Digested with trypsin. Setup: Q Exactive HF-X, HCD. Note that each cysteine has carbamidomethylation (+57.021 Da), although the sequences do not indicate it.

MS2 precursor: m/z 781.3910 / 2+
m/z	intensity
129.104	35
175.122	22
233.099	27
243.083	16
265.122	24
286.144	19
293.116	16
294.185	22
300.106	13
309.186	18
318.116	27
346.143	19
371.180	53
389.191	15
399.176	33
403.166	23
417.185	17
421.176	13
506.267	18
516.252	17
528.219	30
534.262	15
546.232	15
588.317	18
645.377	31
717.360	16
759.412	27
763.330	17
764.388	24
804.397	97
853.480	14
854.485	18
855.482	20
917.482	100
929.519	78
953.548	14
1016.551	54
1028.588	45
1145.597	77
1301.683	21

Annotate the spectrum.
175.122 -> y1, 588.317 -> y5, 717.360 -> y6, 804.397 -> y7, 917.482 -> y8, 1016.551 -> y9, 1145.597 -> y10, 1301.683 -> y12, 318.116 -> b3, 417.185 -> b4, 546.232 -> b5, 243.083 -> b2-H2O, 300.106 -> b3-H2O, 399.176 -> b4-H2O, 528.219 -> b5-H2O, 233.099 -> a2, 389.191 -> a4, 286.144 -> GVE internal

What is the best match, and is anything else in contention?
EMGVEVISENEGLR 99%
Probable second peptide in the scan: EYAGLVGINPNTVSK, charge 2, m/z 781.43; its peaks: 293.116 -> b2, 421.176 -> b4, 534.262 -> b5, 759.412 -> y7, 929.519 -> y9, 1028.588 -> y10